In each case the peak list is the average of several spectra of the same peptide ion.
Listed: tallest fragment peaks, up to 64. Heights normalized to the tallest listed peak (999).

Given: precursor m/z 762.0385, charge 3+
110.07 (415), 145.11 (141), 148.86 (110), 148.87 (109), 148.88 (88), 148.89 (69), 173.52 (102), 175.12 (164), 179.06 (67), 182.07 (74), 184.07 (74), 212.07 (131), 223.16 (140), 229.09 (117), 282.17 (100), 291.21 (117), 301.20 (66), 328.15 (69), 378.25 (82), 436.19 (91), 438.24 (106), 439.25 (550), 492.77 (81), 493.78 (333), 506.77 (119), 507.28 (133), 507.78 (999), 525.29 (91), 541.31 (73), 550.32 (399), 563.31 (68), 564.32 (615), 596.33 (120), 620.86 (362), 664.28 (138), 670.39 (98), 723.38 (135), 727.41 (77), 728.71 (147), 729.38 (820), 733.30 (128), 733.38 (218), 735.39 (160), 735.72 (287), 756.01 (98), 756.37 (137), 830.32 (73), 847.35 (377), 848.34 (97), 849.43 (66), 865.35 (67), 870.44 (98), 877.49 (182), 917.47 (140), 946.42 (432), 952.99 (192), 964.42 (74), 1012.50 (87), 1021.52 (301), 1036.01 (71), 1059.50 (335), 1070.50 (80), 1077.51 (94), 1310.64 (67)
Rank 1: (itraq4)-HAHK(itraq4)DHIIVNS(ph)NNC(cam)TR
Est. probability: 0.98
Alternative assignments: none in contention
Order taken from the database: A2-D5, C14-T15
Assigned peaks:
* 175.12 = y1 +R
* 436.19 = y3 +C(cam)T
* 664.28 = y5 +NN
* 282.17 = b1 +(itraq4)-H
* 877.49 = b5
* 439.25 = b5(2+)
* 507.78 = b6(2+) +H
* 564.32 = b7(2+) +I
* 620.86 = b8(2+) +I
* 670.39 = b9(2+) +V
* 727.41 = b10(2+) +N
* 733.30 = y6-98
* 847.35 = y7-98
* 946.42 = y8-98
* 1059.50 = y9-98
* 917.47 = y14-98(2+)
* 952.99 = y15-98(2+)
* 729.38 = p-98(3+)
* 756.37 = p-17(3+)
* 229.09 = NN internal
* 525.29 = HK(itraq4)D internal
* 596.33 = AHK(itraq4)D internal
* 110.07 = imm H
* 145.11 = tag ion
* 848.34 = y7-98 13C

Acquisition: Sample species: Plasmodium falciparum. MS/MS fragmentation: HCD.